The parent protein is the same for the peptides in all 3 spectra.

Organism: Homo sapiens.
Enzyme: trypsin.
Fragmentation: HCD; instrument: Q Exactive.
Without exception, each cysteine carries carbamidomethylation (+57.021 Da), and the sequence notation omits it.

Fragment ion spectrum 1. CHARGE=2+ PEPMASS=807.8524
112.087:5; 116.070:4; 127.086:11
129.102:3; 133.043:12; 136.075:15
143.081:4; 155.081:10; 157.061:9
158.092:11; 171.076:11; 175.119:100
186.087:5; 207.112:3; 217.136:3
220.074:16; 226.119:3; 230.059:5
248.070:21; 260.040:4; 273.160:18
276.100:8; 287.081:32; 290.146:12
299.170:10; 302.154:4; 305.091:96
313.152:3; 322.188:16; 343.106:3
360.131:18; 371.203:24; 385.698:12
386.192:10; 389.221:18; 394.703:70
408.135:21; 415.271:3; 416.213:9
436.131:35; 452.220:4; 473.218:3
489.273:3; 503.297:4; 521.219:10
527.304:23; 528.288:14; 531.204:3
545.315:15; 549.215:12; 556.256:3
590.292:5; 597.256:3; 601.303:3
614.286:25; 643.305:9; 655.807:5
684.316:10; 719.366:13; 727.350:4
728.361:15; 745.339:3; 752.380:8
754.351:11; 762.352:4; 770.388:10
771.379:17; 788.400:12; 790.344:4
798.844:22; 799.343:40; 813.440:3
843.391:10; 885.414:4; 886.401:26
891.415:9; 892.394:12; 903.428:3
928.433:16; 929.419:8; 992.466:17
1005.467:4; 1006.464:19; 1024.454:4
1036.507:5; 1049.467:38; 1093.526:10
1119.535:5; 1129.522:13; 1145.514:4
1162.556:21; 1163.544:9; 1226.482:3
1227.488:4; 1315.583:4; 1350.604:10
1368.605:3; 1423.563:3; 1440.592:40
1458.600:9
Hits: {"CSGMLYDQDRVDR": 0.99}
Fragment ions: 112.087: immonium R-17 | 133.043: a1 | 136.075: immonium Y | 158.092: y1-17 | 175.119: y1 | 220.074: a2 | 230.059: b2-18 | 248.070: b2 | 276.100: internal SGM | 287.081: b3-18 | 290.146: y2 | 302.154: internal GML | 305.091: b3 | 371.203: y3-18 | 385.698: y6-18^2 | 386.192: y6-17^2 | 394.703: y6^2 | 408.135: a4 | 436.131: b4 | 452.220: y7^2 | 521.219: a5 | 527.304: y4-18 | 528.288: y4-17 | 531.204: b5-18 | 545.315: y4 | 549.215: b5 | 590.292: y9^2 | 655.807: y10^2 | 684.316: y11^2 | 770.388: y6-18 | 771.379: y6-17 | 788.400: y6 | 798.844: precursor-18^2 | 799.343: precursor-17^2 | 885.414: y7-18 | 886.401: y7-17 | 903.428: y7 | 1049.467: y8-17 | 1162.556: y9-17 | 1226.482: b10 | 1227.488: b10 iso1 | 1350.604: y11-17 | 1423.563: b12-17 | 1440.592: b12

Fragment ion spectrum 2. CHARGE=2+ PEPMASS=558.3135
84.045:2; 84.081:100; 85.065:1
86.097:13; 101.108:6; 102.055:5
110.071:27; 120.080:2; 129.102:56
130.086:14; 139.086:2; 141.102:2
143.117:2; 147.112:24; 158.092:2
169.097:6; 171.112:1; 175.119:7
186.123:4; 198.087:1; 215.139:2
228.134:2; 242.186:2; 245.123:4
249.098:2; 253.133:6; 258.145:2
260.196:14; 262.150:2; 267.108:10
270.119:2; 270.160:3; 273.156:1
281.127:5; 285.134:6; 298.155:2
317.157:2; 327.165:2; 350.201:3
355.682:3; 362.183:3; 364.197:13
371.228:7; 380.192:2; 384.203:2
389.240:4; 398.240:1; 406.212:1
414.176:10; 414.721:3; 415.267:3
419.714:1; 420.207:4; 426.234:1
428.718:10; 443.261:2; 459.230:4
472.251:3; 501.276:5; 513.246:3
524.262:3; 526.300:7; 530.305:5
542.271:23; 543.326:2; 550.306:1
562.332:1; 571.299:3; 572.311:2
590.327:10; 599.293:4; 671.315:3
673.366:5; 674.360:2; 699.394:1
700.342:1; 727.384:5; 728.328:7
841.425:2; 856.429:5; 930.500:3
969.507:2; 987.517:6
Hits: {"KGSAVFHEIK": 0.99}
Fragment ions: 84.045: immonium E-18 | 84.081: immonium K-17 | 86.097: immonium L/I | 101.108: a1 | 102.055: immonium E | 110.071: immonium H | 120.080: immonium F | 129.102: y1-18 | 130.086: y1-17 | 147.112: y1 | 169.097: b2-17 | 186.123: b2 | 242.186: y2-18 | 258.145: internal SAV | 260.196: y2 | 273.156: b3 | 327.165: b4-17 | 355.682: b7-17^2 | 362.183: internal HEI-18 | 364.197: b7^2 | 371.228: y3-18 | 380.192: internal HEI | 384.203: internal VFH | 389.240: y3 | 414.176: internal FHE | 415.267: a5 | 419.714: b8-18^2 | 420.207: b8-17^2 | 426.234: b5-17 | 428.718: b8^2 | 443.261: b5 | 513.246: internal VFHE | 526.300: y4 | 562.332: a6 | 590.327: b6 | 673.366: y5 | 699.394: a7 | 727.384: b7 | 856.429: b8 | 930.500: y8 | 969.507: b9 | 987.517: y9

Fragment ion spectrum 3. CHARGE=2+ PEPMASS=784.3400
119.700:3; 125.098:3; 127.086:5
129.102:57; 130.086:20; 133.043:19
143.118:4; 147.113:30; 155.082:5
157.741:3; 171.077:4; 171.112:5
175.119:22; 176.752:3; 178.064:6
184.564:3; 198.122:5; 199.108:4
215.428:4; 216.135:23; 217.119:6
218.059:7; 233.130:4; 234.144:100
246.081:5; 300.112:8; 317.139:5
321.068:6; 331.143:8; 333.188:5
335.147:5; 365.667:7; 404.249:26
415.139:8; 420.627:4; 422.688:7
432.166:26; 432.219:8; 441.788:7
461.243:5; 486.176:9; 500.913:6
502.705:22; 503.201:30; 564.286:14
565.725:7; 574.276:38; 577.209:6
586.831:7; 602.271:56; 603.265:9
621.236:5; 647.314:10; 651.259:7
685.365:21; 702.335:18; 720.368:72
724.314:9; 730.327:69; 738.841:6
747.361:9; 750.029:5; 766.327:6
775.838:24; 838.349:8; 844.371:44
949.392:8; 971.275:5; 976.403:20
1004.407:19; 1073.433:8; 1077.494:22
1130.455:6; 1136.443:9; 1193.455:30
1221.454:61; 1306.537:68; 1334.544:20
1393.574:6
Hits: {"CRDAVQNCCGISK": 0.99}
Fragment ions: 129.102: y1-18 | 130.086: y1-17 | 133.043: a1 | 143.118: internal AV-28 | 147.113: y1 | 171.112: internal AV | 216.135: y2-18 | 217.119: y2-17 | 218.059: internal CG | 234.144: y2 | 300.112: b2-17 | 317.139: b2 | 321.068: internal CC | 331.143: internal CGI | 365.667: b6^2 | 404.249: y4 | 415.139: b3-17 | 422.688: b7^2 | 432.166: b3 | 486.176: b4-17 | 502.705: b8^2 | 503.201: b4 | 564.286: y5 | 574.276: a5 | 602.271: b5 | 702.335: a6 | 724.314: y6 | 730.327: b6 | 838.349: y7 | 844.371: b7 | 949.392: y8-17 | 976.403: a8 | 1004.407: b8 | 1193.455: a10 | 1221.454: b10 | 1306.537: a11 | 1334.544: b11

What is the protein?
Cartilage intermediate layer protein 1 (CILP, O75339).

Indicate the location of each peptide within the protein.
CRDAVQNCCGISK (447-459), KGSAVFHEIK (560-569), CSGMLYDQDRVDR (1010-1022).

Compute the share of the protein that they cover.
Coverage 3% (36/1184 residues).